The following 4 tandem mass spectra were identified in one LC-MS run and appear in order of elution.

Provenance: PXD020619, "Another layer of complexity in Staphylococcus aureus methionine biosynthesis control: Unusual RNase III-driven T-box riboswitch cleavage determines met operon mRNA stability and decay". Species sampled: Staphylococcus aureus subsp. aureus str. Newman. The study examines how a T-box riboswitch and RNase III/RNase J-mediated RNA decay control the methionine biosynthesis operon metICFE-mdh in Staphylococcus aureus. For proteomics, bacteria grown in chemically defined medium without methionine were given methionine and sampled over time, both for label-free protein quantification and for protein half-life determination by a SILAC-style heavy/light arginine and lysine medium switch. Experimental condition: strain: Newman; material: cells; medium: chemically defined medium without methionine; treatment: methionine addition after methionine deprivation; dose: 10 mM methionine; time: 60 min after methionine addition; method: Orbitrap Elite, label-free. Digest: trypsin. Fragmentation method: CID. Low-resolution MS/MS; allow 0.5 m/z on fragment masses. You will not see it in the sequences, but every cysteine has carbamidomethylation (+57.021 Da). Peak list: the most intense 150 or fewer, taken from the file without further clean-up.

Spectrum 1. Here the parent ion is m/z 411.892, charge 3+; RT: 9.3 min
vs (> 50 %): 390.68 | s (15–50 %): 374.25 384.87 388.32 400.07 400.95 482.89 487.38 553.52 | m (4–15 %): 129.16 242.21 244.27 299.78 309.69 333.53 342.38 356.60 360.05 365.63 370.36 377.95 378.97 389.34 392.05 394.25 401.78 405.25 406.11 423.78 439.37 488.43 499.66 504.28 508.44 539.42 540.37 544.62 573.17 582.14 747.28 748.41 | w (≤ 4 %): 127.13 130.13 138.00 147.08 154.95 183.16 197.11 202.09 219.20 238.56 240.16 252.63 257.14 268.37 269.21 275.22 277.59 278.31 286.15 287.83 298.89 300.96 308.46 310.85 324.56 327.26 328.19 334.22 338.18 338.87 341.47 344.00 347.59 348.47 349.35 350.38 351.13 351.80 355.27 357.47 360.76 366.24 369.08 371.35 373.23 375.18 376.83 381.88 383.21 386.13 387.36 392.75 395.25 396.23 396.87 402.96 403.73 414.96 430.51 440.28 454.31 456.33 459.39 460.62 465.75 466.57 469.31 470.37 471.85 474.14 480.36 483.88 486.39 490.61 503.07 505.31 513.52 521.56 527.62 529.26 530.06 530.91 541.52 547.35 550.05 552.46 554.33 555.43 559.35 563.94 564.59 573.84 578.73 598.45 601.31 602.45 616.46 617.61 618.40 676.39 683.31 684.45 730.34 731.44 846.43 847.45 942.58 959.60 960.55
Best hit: AM(ox)RENEVIKK
Match confidence: firm, 99%
Marked peaks:
- 388.32: y3
- 374.25: b6²⁺
- 487.38: y4
- 582.14: y9²⁺
- 508.44: y8²⁺
- 370.36: y3-H2O
- 747.28: b6
- 244.27: y4²⁺ or y6³⁺
- 309.69: b5²⁺
- 504.28: b4
- 748.41: b6 iso1
- 423.78: b7²⁺
- 389.34: y3 iso1
- 488.43: y4 iso1
- 959.60: b8
- 618.40: b5
- 616.46: y5
- 275.22: y2
- 147.08: y1
- 371.35: y3-H2O iso1
- 960.55: b8 iso1
- 617.61: y5 iso1
- 505.31: b4 iso1

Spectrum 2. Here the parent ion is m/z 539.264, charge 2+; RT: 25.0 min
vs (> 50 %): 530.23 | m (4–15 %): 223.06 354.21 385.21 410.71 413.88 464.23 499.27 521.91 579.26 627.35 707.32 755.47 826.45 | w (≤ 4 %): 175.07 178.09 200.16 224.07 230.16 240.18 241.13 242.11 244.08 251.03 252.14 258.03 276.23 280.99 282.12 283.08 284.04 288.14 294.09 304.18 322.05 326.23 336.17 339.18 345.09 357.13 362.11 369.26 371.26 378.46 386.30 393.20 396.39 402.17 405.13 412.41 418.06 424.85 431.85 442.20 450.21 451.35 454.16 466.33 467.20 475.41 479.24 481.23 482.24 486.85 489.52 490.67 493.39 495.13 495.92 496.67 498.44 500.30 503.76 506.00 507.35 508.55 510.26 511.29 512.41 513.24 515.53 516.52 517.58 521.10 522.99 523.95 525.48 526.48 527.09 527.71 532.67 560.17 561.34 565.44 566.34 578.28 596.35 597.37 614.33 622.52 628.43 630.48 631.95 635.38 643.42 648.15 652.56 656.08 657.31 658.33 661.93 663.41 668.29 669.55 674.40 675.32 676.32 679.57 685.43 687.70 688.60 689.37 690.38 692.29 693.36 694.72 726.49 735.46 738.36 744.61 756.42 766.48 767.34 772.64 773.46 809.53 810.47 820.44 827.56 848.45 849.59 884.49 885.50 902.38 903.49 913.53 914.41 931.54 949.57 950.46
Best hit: QEIQDAVM(ox)K
Match confidence: firm, 99%
Marked peaks:
- 530.23: p-H2O²⁺
- 579.26: y5
- 707.32: y6
- 499.27: b4
- 464.23: y4
- 410.71: y7²⁺
- 820.44: y7
- 482.24: b4-NH3
- 294.09: y2
- 668.29: b6-NH3
- 597.37: b5-NH3
- 393.20: y3
- 500.30: b4 iso1

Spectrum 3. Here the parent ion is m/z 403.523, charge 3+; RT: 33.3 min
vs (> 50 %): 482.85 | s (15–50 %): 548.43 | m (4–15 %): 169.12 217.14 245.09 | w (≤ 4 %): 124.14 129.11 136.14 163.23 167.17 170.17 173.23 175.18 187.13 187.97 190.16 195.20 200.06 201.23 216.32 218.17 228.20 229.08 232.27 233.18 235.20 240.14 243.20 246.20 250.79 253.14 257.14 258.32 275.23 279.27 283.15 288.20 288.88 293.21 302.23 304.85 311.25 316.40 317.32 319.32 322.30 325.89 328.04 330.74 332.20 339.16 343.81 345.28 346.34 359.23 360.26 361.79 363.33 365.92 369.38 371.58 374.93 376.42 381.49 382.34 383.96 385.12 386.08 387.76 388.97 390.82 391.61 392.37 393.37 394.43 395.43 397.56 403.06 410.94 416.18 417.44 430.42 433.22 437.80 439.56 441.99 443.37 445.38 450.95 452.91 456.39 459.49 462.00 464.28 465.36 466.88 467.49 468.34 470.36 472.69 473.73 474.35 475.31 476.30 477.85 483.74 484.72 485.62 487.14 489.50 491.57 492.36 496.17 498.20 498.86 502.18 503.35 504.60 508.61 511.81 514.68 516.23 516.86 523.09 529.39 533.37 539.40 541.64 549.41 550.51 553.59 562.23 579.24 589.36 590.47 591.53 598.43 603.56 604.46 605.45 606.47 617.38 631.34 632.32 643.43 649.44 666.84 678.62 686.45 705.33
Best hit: LMYDHGM(ox)IGR
Match confidence: good, 90%
Marked peaks:
- 482.85: y8²⁺
- 548.43: y9²⁺
- 217.14: a2
- 245.09: b2
- 343.81: y6²⁺
- 473.73: y8-H2O²⁺

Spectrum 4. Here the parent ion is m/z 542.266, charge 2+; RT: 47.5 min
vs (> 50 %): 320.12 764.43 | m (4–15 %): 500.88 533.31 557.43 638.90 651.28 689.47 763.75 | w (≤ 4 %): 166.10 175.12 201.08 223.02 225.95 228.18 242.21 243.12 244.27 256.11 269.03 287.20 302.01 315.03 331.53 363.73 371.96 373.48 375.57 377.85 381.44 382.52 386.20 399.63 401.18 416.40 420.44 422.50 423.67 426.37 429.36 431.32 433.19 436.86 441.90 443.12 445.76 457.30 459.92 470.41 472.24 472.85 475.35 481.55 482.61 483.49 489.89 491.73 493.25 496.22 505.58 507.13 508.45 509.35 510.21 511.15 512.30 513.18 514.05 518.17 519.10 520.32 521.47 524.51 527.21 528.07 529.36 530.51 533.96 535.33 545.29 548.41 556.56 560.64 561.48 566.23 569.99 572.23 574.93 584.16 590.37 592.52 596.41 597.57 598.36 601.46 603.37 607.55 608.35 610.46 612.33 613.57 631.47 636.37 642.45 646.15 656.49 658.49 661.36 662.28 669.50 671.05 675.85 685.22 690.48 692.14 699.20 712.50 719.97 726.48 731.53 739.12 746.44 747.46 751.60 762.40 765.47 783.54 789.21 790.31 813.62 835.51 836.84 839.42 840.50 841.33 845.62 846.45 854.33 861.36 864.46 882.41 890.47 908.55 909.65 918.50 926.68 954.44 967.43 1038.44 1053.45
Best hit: HTQGLNIPGM(ox)
Match confidence: good, 90%
Marked peaks:
- 764.43: b7
- 320.12: y3
- 533.31: p-H2O²⁺
- 651.28: b6
- 433.19: y4
- 746.44: b7-H2O
- 223.02: y2
- 459.92: b9²⁺
- 166.10: y1
- 765.47: b7 iso1